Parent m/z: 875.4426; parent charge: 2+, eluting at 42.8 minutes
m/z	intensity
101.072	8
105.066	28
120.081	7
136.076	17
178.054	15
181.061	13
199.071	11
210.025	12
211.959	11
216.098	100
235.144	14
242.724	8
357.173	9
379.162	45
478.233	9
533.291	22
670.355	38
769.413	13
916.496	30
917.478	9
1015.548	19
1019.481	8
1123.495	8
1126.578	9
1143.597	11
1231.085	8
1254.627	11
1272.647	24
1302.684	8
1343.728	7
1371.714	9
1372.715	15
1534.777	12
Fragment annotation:
533.291: y5
670.355: y6
769.413: y7
916.496: y8
1015.548: y9
1143.597: y10
1272.647: y11
1371.714: y12
1534.777: y13
216.098: b2
379.162: b3
478.233: b4
1126.578: y10-NH3
1254.627: y11-H2O
199.071: b2-NH3
357.173: VEQ internal
101.072: imm Q
120.081: imm F
136.076: imm Y
1372.715: y12 M+1
Match: SQYVEQVFVHGESLK
Confidence: 99%
Also possible: n/a
Mods: none; Formula: C79H120N20O25; Explained intensity: 74%; Cleavages seen: 9 of 14; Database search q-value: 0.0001

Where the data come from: The sample was digested using trypsin. The instrument was Q Exactive, and the fragmentation method was HCD.